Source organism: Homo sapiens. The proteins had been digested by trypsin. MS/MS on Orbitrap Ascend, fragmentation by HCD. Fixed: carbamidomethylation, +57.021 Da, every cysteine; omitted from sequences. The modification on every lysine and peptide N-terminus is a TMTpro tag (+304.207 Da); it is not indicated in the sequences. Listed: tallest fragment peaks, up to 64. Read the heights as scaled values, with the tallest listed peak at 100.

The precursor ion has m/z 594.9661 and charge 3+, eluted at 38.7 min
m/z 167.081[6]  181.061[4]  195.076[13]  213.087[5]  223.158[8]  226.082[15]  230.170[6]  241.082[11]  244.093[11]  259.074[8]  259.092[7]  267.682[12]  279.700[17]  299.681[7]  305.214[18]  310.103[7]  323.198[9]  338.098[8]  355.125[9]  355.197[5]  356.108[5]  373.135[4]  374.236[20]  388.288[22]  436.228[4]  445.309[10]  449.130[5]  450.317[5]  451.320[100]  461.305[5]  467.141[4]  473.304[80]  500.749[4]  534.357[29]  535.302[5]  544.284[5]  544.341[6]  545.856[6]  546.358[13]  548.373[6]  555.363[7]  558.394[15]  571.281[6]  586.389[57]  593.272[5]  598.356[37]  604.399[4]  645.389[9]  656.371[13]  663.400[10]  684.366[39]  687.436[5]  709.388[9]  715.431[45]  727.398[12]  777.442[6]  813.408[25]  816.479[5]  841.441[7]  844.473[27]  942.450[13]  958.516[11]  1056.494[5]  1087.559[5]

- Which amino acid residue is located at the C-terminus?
  Lysine, K.

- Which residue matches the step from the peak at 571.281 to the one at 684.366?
  The spacing comes out at 113.085. That corresponds to leucine or isoleucine (L/I), residue mass 113.084.

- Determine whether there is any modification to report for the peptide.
  Yes. Present: phosphorylation on S1 and oxidation on M8.

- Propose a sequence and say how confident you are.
  #1 S[Phospho]VIEENEM[Oxidation]K (99%)

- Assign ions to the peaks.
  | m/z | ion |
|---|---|
| 451.320 | y1 |
| 473.304 | b2-98 |
| 586.389 | b3-98 |
| 715.431 | b4-98 |
| 684.366 | b3 |
| 598.356 | y2 |
| 534.357 | y2-64 |
| 844.473 | b5-98 |
| 813.408 | b4 |
| 305.214 | cleaved tag |
| 226.082 | EN-18 internal |
| 942.450 | b5 |
| 656.371 | a3 |
| 267.682 | y2-64(2+) |
| 727.398 | y3 |
| 958.516 | b6-98 |
| 241.082 | EE-18 internal |
| 244.093 | EN internal |
| 663.400 | y3-64 |
| 355.125 | EEN-18 internal |
| 709.388 | y3-18 |
| 259.092 | EE internal |
| 299.681 | y2(2+) |
| 841.441 | y4 |
| 571.281 | b2 |
| 777.442 | y4-64 |
| 1056.494 | b6 |
| 1087.559 | b7-98 |
| 355.197 | y3-18(2+) |
| 373.135 | EEN internal |

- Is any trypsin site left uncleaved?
  Missed cleavages: none.

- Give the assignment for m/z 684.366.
  m/z 684.366 = b3; the first 3 residues (SVI), charge 1+.

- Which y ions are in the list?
  y1, y2, y3 and y4.

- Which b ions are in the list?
  b2, b3, b4, b5 and b6.